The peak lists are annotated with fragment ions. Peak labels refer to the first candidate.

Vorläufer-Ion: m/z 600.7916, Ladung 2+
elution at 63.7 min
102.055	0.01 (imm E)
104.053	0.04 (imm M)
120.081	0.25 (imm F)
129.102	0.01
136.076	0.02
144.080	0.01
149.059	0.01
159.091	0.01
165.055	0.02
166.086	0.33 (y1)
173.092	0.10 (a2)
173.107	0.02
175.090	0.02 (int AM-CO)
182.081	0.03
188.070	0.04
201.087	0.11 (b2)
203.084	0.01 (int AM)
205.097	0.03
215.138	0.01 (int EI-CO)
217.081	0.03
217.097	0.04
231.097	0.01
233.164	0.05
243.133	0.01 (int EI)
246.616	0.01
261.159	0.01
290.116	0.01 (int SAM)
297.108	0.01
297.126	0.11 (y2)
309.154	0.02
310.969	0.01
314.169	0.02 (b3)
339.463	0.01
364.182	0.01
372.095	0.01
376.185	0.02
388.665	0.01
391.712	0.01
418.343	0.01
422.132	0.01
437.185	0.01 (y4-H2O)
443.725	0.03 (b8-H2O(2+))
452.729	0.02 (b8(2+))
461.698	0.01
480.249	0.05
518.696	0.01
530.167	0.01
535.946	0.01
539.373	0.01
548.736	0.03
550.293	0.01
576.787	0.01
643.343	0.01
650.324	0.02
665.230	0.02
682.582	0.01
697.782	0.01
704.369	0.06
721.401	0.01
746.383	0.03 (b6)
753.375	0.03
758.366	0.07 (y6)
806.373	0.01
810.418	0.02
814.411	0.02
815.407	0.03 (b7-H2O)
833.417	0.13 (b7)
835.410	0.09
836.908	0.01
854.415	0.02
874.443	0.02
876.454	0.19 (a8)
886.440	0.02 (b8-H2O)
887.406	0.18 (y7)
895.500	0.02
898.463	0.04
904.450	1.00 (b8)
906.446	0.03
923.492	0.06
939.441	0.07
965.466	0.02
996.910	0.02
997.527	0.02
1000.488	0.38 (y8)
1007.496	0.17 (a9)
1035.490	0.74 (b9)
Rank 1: AEIERFSAMF
Reliability: confident, 99%
Molecular formula: C54H81N13O16S; Calculated mass: 1199.5645 Da; Share of listed intensity explained: 76%; Bond coverage: 7 of 9; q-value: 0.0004; From protein: Apoptosis-stimulating of p53 protein 1 (PPP1R13B, Q96KQ4); Residues: 212-221; Species: Homo sapiens; Measured neutral mass: 1199.569 Da

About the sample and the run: The sample is from Homo sapiens. Sample details: strain: C8166; material: T cell line cells; treatment: HIV-1 IIIB infection; extract: HLA class I-bound peptides (W6/32 immunoprecipitation). Note that the peptides were measured with no protease digestion. Instrument: Orbitrap Fusion Lumos.